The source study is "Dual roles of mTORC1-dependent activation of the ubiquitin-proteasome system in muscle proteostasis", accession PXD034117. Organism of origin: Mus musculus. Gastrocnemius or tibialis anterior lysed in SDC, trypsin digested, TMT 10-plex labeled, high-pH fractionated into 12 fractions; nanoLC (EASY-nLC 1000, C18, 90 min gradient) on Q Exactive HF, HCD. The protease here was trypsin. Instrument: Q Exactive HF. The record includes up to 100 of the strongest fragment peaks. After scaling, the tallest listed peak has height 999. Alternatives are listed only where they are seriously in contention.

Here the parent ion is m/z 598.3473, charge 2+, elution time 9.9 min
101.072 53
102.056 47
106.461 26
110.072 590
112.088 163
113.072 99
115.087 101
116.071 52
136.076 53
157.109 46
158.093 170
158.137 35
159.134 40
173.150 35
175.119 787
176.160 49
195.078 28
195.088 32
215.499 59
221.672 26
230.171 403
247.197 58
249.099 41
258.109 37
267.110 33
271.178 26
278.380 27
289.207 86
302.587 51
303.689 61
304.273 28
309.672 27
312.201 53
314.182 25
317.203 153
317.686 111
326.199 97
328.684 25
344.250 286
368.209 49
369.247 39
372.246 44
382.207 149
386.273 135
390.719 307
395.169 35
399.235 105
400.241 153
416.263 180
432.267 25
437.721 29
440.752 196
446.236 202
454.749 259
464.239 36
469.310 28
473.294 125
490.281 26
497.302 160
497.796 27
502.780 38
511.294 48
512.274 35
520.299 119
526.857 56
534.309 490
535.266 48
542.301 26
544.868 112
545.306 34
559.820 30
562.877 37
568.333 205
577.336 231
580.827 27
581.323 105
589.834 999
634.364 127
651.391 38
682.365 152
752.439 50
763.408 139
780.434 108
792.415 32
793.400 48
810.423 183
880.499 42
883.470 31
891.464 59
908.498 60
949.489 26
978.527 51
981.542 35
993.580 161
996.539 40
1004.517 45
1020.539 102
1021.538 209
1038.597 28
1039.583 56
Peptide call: [+229.1629]-RQHEQLR - firm
PTMs: a TMT 6/10/11-plex tag on the N-terminus
Formula: C47[13C]4H87N18[15N]O14
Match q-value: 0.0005
Neutral mass: 1194.680 Da
Residues the ladder does not order: none
Identified fragments: 175.119 (y1); 416.263 (y3); 545.306 (y4); 682.365 (y5); 810.423 (y6); 386.273 (b1); 651.391 (b3); 780.434 (b4); 390.719 (b4²⁺); 908.498 (b5); 454.749 (b5²⁺); 511.294 (b6²⁺); 157.109 (y1-H2O); 158.093 (y1-NH3); 271.178 (y2-NH3); 399.235 (y3-NH3); 792.415 (y6-H2O); 793.400 (y6-NH3); 497.302 (b2-NH3); 634.364 (b3-NH3); 763.408 (b4-NH3); 382.207 (b4-NH3²⁺); 891.464 (b5-NH3); 446.236 (b5-NH3²⁺); 502.780 (b6-NH3²⁺); 752.439 (a4); 880.499 (a5); 589.834 (precursor-NH3²⁺); 249.099 (int(HE-H2O)); 258.109 (int(EQ)); 267.110 (int(HE)); 395.169 (int(QHE)); 101.072 (Imm-Q); 102.056 (Imm-E); 110.072 (Imm-H); 112.088 (Imm-R-NH3); 230.171 (whole tag)